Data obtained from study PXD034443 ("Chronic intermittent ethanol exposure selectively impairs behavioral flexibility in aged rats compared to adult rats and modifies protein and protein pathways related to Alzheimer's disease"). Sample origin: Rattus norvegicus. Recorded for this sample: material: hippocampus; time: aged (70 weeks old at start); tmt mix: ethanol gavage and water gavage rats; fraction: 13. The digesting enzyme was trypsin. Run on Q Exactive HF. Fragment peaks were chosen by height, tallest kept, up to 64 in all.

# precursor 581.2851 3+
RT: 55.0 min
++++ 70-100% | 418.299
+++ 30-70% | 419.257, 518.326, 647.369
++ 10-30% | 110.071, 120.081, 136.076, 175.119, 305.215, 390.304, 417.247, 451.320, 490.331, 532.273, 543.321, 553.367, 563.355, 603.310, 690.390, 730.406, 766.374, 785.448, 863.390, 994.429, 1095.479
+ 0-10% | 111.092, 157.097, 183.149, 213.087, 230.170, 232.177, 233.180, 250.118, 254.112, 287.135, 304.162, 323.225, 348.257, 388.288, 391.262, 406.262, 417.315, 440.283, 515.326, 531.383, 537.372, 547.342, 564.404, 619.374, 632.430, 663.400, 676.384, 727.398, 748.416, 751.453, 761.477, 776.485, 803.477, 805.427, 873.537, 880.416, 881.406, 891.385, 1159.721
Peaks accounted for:
y1 +R: 175.119
y2 +E: 304.162
y3 +I: 417.247
y4 +D: 532.273
y5 +A: 603.310
y6 +Y: 766.374
y7 +N[-17.0265]: 863.390
y8 +M: 994.429
y9 +T: 1095.479
b1 +[+304.2071]-N: 419.257
b2 +V: 518.326
b3 +E: 647.369
b4 +T: 748.416
y2-NH3: 287.135
b4-H2O: 730.406
a1: 391.262
a2: 490.331
a3: 619.374
Y immonium: 136.076
whole tag: 305.215
Best candidate: [+304.2071]-NVETMN[-17.0265]YADIER (0.70)
Observed mass: 1740.833 Da